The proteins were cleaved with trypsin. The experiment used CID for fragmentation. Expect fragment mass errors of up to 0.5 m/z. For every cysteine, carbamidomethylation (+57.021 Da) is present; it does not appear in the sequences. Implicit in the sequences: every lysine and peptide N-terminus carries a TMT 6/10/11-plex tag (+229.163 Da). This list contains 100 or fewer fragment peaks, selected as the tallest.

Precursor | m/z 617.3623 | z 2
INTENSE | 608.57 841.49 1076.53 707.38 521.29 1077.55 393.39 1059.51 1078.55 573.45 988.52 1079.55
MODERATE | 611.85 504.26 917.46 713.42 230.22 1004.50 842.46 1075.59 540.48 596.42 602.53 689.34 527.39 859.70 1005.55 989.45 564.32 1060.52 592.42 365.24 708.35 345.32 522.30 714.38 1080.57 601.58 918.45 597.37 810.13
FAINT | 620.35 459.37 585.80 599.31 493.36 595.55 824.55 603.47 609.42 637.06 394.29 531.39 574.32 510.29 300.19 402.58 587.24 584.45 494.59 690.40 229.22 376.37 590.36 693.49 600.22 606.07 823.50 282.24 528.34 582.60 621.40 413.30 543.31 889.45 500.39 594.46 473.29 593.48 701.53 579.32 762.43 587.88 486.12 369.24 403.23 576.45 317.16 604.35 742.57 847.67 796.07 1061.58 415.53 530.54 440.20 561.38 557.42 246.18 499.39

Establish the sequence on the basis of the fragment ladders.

The precursor, m/z 617.3623 with charge state 2+, has neutral mass 1232.710 Da.

y series from the C-terminal end, starting value H2O + H+ (19.018):
y2 246.18: +227.16 = a gap consistent with A + R, or L/I + N, or Q + V
y3 317.16: +70.98 = A
y5 527.39: +210.23 = a gap consistent with L/I + P
y(n) 713.42: +186.03 = a gap consistent with W, or A + D, or E + G, or S + V
y(n) 841.49: +128.07 = Q
Final y -> MH+: 392.23 = Y with the terminal +229.16

With a proton (1.007) as the starting point, the b ladder from the N-terminus reads:
b2 521.29: +520.28 = a gap consistent with C(+57.02) + M, or Q + Y, after taking off the terminal +229.16
b3 620.35: +99.06 = V
b4 707.38: +87.03 = S
b6 917.46: +210.08 = a gap consistent with L/I + P
b7 988.52: +71.06 = A
b8 1059.51: +70.99 = A
From the last b ion to the whole peptide (MH+, less water): 156.20 = R

The steps fix YQVS[210.08]AAR, where a mass stands for residues that they leave open.

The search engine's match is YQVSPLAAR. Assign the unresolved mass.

Gap 210.08 -> PL (210.137)
The peptide's calculated mass is 1232.708 Da.

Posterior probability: 99%
Labelled peaks:
y2: 246.18
y3-NH3: 300.19
y3: 317.16
a1: 365.24
y4-NH3: 413.30
a2: 493.36
b2-NH3: 504.26
y5-NH3: 510.29
b2: 521.29
b2 M+1: 522.30
y5: 527.39
y5 M+1: 528.34
a3: 592.42
precursor-H2O++: 608.57
b3: 620.35
b3 M+1: 621.40
b4-H2O: 689.34
b4: 707.38
b4 M+1: 708.35
y7: 713.42
y7 M+1: 714.38
y8-H2O: 823.50
y8: 841.49
y8 M+1: 842.46
b6: 917.46
b6 M+1: 918.45
b7: 988.52
b7 M+1: 989.45
b8: 1059.51
b8 M+1: 1060.52